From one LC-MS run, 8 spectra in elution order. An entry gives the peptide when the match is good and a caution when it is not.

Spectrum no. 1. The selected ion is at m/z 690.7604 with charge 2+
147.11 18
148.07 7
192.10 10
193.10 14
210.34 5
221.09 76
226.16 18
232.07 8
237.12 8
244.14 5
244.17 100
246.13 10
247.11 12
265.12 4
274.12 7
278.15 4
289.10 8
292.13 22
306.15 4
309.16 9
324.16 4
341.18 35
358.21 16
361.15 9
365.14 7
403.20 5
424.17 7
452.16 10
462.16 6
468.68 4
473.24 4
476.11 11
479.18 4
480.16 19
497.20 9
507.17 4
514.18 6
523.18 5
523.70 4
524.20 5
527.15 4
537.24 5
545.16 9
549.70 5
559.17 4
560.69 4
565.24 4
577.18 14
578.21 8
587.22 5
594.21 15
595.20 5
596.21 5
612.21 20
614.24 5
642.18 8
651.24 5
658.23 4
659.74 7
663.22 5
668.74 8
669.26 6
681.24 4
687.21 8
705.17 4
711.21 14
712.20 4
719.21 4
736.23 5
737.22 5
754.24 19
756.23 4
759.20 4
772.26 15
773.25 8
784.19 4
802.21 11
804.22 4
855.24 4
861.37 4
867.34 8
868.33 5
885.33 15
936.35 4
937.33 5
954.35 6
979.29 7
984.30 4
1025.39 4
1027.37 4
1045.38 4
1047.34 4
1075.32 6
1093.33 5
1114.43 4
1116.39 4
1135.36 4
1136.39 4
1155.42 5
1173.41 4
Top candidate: YTAC[Carbamidomethyl]LC[Carbamidomethyl]DDNPK with an aluminium ion in place of three protons (+23.958 Da) (unlocalised) (confidence 90%)
Species: Homo sapiens
Fragment assignments: 147.11 (y1); 226.16 (y2-H2O); 237.12 (a2); 244.17 (y2); 247.11 (b2-H2O); 265.12 (b2); 341.18 (y3-NH3); 358.21 (y3); 479.18 (y4-H2O); 480.16 (y4-NH3); 497.20 (y4); 514.18 (y8-H2O²⁺); 523.18 (y8²⁺); 549.70 (y9-H2O²⁺); 594.21 (y5-H2O); 595.20 (y5-NH3); 612.21 (y5); 754.24 (y6-H2O); 772.26 (y6); 867.34 (y7-H2O); 885.33 (y7); 1027.37 (y8-H2O); 1045.38 (y8); 1116.39 (y9)

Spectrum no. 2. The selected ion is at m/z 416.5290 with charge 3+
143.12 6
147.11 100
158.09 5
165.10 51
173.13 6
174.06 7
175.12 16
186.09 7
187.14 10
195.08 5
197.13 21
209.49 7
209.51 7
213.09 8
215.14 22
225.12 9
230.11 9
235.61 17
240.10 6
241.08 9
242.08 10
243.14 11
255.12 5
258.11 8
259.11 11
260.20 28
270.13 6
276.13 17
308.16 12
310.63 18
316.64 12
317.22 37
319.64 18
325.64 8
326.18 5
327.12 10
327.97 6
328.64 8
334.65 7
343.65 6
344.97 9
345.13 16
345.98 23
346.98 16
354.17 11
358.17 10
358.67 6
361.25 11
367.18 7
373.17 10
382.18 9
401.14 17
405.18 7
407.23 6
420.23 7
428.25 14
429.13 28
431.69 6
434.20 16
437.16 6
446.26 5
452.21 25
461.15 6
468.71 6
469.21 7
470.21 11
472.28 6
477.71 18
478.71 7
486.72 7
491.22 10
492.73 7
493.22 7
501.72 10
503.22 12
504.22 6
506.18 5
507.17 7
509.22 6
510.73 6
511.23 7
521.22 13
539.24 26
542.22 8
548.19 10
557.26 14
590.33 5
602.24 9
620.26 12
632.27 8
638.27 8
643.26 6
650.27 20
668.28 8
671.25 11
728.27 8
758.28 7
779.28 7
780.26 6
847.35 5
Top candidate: FQELESETLK and an aluminium ion in place of three protons (+23.958 Da), position not fixed by the fragments (confidence 90%)
Species: Homo sapiens
Fragment assignments: 147.11 (y1); 259.11 (b2-NH3); 260.20 (y2); 276.13 (b2); 361.25 (y3); 401.14 (a3); 429.13 (b3); 472.28 (y4-H2O); 477.71 (y8-H2O²⁺); 486.72 (y8²⁺); 542.22 (b4); 643.26 (a5); 671.25 (b5); 758.28 (b6)

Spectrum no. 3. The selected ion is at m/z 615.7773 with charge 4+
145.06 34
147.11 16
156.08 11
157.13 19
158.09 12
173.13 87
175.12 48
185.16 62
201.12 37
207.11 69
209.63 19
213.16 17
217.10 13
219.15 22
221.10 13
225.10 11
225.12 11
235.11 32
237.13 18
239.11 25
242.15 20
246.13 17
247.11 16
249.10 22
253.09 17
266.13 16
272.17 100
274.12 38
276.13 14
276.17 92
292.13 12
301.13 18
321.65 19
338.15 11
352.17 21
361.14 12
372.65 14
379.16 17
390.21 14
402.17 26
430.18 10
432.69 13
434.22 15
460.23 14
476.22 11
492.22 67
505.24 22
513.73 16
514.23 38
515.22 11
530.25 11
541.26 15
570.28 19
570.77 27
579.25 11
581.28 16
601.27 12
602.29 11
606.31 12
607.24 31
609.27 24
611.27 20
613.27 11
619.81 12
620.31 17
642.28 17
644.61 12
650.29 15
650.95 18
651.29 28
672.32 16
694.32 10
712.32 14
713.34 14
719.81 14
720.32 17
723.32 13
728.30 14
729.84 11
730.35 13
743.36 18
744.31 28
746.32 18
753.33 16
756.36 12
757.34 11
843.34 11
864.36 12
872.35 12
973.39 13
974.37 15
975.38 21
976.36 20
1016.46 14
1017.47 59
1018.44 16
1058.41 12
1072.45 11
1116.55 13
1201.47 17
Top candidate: GSFSIQHTYHVDINDHDW[Dioxidation]TR (confidence 90%)
Share of listed intensity explained: 22%
Species: Homo sapiens
Fragment assignments: 145.06 (b2); 158.09 (y1-NH3); 175.12 (y1); 274.12 (b3-H2O); 276.17 (y2); 292.13 (b3); 361.14 (b4-H2O); 379.16 (b4); 476.22 (y3-H2O); 570.77 (b10-H2O²⁺); 602.29 (b6-H2O); 609.27 (y4); 611.27 (prec-H2O⁴⁺); 620.31 (b6); 720.32 (y11²⁺); 743.36 (b13²⁺); 746.32 (y5); 843.34 (y6-H2O); 975.38 (y7)

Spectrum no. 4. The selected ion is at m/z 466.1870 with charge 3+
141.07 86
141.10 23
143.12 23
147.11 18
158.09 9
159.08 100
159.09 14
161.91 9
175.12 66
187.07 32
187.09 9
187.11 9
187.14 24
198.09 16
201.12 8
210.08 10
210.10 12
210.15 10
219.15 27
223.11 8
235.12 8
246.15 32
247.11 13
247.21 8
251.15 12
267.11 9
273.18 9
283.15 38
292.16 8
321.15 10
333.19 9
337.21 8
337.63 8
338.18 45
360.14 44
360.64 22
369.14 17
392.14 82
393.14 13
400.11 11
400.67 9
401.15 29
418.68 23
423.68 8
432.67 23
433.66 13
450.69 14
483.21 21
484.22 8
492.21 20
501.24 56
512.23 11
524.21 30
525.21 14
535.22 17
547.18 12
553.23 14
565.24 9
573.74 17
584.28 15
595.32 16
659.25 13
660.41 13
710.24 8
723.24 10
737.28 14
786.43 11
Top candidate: GEYFVEM[Oxidation]YYR, carrying an aluminium ion in place of three protons (+23.958 Da) at an undetermined site (confidence 90%)
Species: Homo sapiens
Fragment assignments: 158.09 (y1-NH3); 159.08 (a2); 175.12 (y1); 187.07 (b2); 321.15 (y2-NH3); 338.18 (y2); 369.14 (y5-CH4SO²⁺); 392.14 (y5-H2O²⁺); 400.11 (internal-VE[Cation:Al]M[Oxidation]); 401.15 (y5²⁺); 418.68 (y6-CH4SO²⁺); 450.69 (y6²⁺); 484.22 (y3-NH3); 492.21 (y7-CH4SO²⁺); 501.24 (y3); 524.21 (y7²⁺); 584.28 (y4-CH4SO); 737.28 (y5-CH4SO)

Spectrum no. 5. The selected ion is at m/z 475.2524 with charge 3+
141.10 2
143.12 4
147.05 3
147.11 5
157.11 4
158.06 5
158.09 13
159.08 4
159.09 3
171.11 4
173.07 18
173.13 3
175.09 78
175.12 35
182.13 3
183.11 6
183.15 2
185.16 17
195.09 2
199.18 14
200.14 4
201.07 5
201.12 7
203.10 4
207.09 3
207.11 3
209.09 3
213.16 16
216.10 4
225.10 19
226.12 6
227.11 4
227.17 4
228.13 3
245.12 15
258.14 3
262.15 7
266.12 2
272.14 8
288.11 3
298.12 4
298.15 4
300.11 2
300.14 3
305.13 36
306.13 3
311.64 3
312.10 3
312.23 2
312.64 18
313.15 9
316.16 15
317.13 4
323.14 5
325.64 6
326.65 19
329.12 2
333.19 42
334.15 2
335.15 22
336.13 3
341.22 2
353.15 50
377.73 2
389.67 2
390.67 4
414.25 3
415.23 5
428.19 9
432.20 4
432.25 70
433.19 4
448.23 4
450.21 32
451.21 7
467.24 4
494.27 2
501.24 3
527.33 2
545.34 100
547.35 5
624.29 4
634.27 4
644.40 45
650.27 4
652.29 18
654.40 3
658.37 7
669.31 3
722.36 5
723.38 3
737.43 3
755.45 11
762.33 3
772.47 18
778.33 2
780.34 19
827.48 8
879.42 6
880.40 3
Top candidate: HSQPW[Oxidation]QVLVASR (confidence 75%); something unlisted (confidence 25%)
Fragment assignments: 143.12 (internal-VA-CO); 157.11 (y1-H2O); 158.09 (y1-NH3); 159.08 (internal-AS); 159.09 (imm W); 171.11 (internal-VA); 175.12 (y1); 185.16 (internal-VL-CO); 200.14 (internal-QV-CO); 207.09 (b2-H2O); 213.16 (internal-VL); 216.10 (internal-SQ); 225.10 (b2); 226.12 (internal-QP); 228.13 (internal-QV); 245.12 (y2-NH3); 258.14 (internal-VAS); 262.15 (y2); 313.15 (internal-SQP); 316.16 (y3-NH3); 326.65 (b5²⁺); 333.19 (y3); 335.15 (b3-H2O); 336.13 (b3-NH3); 353.15 (b3); 377.73 (y7-H2O²⁺); 390.67 (b6²⁺); 414.25 (y4-H2O); 415.23 (y4-NH3); 428.19 (internal-QPW[Oxidation]); 432.20 (b4-H2O); 432.25 (y4); 433.19 (b4-NH3); 450.21 (b4); 527.33 (y5-H2O); 545.34 (y5); 624.29 (a5); 634.27 (b5-H2O); 644.40 (y6); 652.29 (b5); 755.45 (y7-NH3); 762.33 (b6-H2O); 772.47 (y7); 780.34 (b6); 879.42 (b7)

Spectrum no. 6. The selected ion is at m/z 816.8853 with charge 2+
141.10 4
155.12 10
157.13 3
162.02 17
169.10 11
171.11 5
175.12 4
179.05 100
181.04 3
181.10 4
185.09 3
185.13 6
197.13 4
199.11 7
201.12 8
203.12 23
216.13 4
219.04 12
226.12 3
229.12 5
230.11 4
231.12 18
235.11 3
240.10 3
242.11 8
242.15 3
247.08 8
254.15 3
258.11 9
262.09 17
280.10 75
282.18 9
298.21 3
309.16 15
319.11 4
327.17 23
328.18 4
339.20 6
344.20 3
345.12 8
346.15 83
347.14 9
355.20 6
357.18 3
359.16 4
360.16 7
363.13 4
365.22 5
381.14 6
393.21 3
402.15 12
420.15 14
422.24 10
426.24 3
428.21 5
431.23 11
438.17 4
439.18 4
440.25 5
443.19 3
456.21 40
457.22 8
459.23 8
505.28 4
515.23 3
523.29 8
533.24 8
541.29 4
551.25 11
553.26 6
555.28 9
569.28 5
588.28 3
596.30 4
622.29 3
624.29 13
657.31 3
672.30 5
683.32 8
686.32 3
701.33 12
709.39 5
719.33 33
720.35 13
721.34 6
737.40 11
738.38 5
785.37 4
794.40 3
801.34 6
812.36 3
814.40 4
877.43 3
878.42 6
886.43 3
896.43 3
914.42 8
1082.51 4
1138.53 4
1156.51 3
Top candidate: VMDLPTQEPALGTTC[Carbamidomethyl] (confidence 99%)
Share of listed intensity explained: 67%
Species: Homo sapiens
Fragment assignments: 141.10 (internal-PA-CO); 157.13 (internal-AL-CO); 169.10 (internal-PA); 171.11 (internal-LG); 179.05 (y1); 181.10 (internal-PT-H2O); 185.13 (internal-AL); 199.11 (internal-PT); 201.12 (internal-DL-CO); 203.12 (a2); 229.12 (internal-DL); 230.11 (internal-TQ); 231.12 (b2); 240.10 (internal-QE-H2O); 242.15 (internal-ALG); 247.08 (internal-MD); 258.11 (internal-QE); 262.09 (y2-H2O); 280.10 (y2); 282.18 (internal-PAL); 309.16 (internal-PTQ-H2O); 327.17 (internal-PTQ); 339.20 (internal-PALG); 346.15 (b3); 359.16 (internal-TQE); 360.16 (internal-MDL); 363.13 (y3-H2O); 381.14 (y3); 420.15 (y4-H2O); 431.23 (a4); 438.17 (y4); 440.25 (internal-LPTQ); 456.21 (internal-PTQE); 459.23 (b4); 533.24 (y5-H2O); 551.25 (y5); 622.29 (y6); 701.33 (y7-H2O); 719.33 (y7); 886.43 (a8); 896.43 (b8-H2O); 914.42 (b8); 1082.51 (b10); 1156.51 (y11-H2O)

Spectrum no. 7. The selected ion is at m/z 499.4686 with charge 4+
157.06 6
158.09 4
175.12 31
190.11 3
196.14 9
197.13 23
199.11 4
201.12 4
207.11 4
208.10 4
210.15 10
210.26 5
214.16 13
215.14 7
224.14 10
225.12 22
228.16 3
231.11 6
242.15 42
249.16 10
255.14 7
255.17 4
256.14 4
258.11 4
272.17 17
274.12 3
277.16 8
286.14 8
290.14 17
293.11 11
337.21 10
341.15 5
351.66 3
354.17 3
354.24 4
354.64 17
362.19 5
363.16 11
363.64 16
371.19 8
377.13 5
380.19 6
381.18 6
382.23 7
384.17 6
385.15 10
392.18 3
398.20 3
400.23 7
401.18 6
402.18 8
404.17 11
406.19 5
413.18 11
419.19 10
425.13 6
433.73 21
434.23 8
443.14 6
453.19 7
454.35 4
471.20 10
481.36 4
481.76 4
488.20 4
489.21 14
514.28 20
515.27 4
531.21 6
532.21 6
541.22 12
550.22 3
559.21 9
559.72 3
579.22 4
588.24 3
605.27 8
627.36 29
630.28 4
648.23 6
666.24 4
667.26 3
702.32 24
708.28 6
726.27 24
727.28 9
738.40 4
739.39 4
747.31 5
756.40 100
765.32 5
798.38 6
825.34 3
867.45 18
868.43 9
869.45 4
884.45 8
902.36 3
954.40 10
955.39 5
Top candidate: QLC[Carbamidomethyl]SFEIYEVPWEDR, carrying an aluminium ion in place of three protons (+23.958 Da) at an undetermined site (confidence 90%)
Species: Homo sapiens
Fragment assignments: 158.09 (y1-NH3); 175.12 (y1); 214.16 (a2); 224.14 (b2-H2O); 225.12 (b2-NH3); 242.15 (b2); 290.14 (y2); 354.64 (y5-H2O²⁺); 363.64 (y5²⁺); 384.17 (b3-H2O); 385.15 (b3-NH3); 392.18 (internal-YEV); 402.18 (b3); 404.17 (y6-H2O²⁺); 406.19 (internal-EIY); 413.18 (y6²⁺); 425.13 (y3-H2O); 443.14 (y3); 471.20 (b4-H2O); 489.21 (b4); 550.22 (y8-H2O²⁺); 708.28 (y5-H2O); 726.27 (y5); 747.31 (b6-H2O); 765.32 (b6); 825.34 (y6); 954.40 (y7)

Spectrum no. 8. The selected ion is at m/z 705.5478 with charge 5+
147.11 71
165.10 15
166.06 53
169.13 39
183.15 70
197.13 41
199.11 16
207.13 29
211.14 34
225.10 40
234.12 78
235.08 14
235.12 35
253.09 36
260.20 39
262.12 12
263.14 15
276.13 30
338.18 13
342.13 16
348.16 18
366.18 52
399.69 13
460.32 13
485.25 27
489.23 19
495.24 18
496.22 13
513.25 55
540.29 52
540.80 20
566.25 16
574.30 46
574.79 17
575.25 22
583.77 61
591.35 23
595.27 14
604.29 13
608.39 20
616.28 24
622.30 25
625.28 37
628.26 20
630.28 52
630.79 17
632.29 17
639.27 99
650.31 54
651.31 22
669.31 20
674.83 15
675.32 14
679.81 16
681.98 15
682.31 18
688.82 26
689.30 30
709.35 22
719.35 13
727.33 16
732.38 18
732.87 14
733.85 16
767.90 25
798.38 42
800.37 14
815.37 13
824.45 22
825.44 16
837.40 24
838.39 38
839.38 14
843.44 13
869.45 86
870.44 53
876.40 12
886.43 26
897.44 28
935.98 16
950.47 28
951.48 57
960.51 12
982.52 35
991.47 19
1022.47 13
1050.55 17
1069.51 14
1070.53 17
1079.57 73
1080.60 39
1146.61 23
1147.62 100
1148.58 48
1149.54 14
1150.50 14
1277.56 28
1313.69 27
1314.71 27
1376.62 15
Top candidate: HSLFHPE[Methyl]DTGQVFQVSH[Oxidation]SFPHPLYDMSLLK (confidence 25%); HSLFHP[Oxidation]E[Methyl]DTGQVFQVSHSFPHPLYDMSLLK (confidence 15%); something unlisted (confidence 60%)
The doubt is over which residue is modified.
Fragment assignments (best match): 147.11 (y1); 225.10 (b2); 234.12 (b4-H2O²⁺); 260.20 (y2); 338.18 (b3); 460.32 (y4); 485.25 (b4); 489.23 (b8²⁺); 540.29 (y9²⁺); 591.35 (y5); 604.29 (b5-H2O); 622.30 (b5); 632.29 (b11²⁺); 719.35 (b6); 869.45 (y7); 982.52 (y8); 1079.57 (y9); 1313.69 (y11)

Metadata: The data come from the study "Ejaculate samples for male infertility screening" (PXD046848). Sample origin: Homo sapiens. Ejaculate split; centrifugation separated seminal plasma and PBS-washed spermatozoa. SDS lysis, 1D-gel concentration, in-gel trypsin digestion. Nano-LC (Ultimate 3000) on a Q Exactive HF Orbitrap, label-free shotgun. The sample: material: seminal plasma; clinical group: healthy normozoospermic fertile. Peptides were produced with trypsin as the protease. Analysis was carried out on Q Exactive HF.